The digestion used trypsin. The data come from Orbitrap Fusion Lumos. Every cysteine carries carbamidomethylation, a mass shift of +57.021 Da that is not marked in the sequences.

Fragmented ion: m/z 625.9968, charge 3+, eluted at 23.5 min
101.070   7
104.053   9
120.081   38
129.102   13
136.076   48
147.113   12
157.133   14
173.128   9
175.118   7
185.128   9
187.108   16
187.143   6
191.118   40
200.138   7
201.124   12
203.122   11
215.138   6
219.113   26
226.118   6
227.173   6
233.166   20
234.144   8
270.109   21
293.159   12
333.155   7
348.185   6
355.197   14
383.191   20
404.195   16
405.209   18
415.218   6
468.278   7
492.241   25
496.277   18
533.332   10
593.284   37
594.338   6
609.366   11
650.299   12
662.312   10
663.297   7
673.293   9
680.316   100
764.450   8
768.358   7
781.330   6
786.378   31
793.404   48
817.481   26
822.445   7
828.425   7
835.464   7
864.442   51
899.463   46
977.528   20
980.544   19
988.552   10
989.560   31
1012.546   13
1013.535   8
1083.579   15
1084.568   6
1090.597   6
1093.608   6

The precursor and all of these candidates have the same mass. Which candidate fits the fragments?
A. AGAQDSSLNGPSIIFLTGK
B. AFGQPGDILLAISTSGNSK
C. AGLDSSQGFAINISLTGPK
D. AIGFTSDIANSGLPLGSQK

B; AFGQPGDILLAISTSGNSK. Matched b and y ions stand at 1 for A, 18 for B, 1 for C and 2 for D.

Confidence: 99%
Fragment assignments: y1 (147.113), y2 (234.144), y3 (348.185), y4 (405.209), y5 (492.241), y6 (593.284), y7 (680.316), y8 (793.404), y9 (864.442), y10 (977.528), y11 (1090.597), b2 (219.113), b4 (404.195), b7 (673.293), b8 (786.378), b9 (899.463), b10 (1012.546), b11 (1083.579), y1-18 (129.102), y7-18 (662.312), y7-17 (663.297), b8-18 (768.358), a2 (191.118), internal-LA-28 (157.133), internal-IS-28 (173.128), internal-LA (185.128), internal-IS (201.124), internal-QP (226.118), internal-IL (227.173), internal-PGD (270.109), internal-FGQ (333.155), internal-PGDI (383.191), internal-PGDIL (496.277), imm(Q) (101.070), imm(F) (120.081)